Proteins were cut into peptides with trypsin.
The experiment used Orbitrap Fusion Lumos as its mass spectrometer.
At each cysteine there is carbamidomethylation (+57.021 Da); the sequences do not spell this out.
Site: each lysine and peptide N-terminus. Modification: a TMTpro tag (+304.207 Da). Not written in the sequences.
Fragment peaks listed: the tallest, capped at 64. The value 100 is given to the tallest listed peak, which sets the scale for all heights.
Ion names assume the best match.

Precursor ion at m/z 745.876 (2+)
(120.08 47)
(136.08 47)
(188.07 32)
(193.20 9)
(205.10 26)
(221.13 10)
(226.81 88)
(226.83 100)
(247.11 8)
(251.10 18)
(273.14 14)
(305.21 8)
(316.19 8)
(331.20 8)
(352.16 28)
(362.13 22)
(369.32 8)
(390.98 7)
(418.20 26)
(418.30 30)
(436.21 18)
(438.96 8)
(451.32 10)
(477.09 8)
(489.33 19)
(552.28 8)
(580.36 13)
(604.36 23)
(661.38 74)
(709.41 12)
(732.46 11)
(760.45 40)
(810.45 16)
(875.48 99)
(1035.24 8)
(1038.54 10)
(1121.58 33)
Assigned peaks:
F immonium 120.08
Y immonium 136.08
y1 205.10
whole tag 305.21
y2 352.16
b1 418.30
b2 489.33
b3 604.36
b4 661.38
a5 732.46
b5 760.45
b6 875.48
b7 1038.54
b8-H2O 1121.58
Peptide call: LADGVDYTFW
Probability: 0.99
PTMs: only the fixed ones
Theoretical neutral mass: 1489.7414 Da
Bond coverage: 9 of 9
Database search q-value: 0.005
Protein match: Copper-containing nitrite reductase (Bd2608, Q6MK08)
Protein's organism: Bdellovibrio bacteriovorus
Observed mass: 1489.737 Da